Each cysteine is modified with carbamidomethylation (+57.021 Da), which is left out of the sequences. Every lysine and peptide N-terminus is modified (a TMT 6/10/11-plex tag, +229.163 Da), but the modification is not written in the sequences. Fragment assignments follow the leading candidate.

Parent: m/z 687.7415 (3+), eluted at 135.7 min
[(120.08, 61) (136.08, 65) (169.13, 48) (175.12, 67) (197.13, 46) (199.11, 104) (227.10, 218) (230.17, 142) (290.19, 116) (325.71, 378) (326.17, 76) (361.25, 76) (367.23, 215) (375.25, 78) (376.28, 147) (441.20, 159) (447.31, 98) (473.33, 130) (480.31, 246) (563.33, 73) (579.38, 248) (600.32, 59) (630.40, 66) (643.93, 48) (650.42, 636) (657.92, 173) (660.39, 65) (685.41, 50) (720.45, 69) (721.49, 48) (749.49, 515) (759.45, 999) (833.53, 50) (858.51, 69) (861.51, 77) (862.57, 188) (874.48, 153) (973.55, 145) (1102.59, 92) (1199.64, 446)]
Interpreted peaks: y1 +R (175.12); y4 +LFQ (563.33); y6 +PV (759.45); y7 +D (874.48); y8 +V (973.55); y9 +E (1102.59); y10 +P (1199.64); y10(2+) (600.32); b1 +H (367.23); b2 +I (480.31); b3 +V (579.38); b3(2+) (290.19); b4 +A (650.42); b4(2+) (325.71); b5 +V (749.49); b5(2+) (375.25); b6 +L (862.57); a5 (721.49); int(PV-CO) (169.13); int(PV) (197.13); int(PE-CO) (199.11); int(PE) (227.10); int(PEV) (326.17); int(PEVD) (441.20); Imm-F (120.08); cleaved tag (230.17)
Candidate: HIVAVLPEVDPVLFQR (99%)
Calculated monoisotopic mass: 2060.1985 Da
Matched intensity: 82%
Bonds covered: 12 of 15
Protein's organism: Felis catus
Measured neutral mass: 2060.203 Da
Order taken from the database: P11-V12, L13-Q15

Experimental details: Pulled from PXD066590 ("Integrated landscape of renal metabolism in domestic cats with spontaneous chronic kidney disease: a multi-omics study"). The sample derives from Felis catus. Experimental condition: material: kidney medulla. Peptides were generated by digestion with trypsin. Tandem mass spectra were obtained on Orbitrap Fusion Lumos.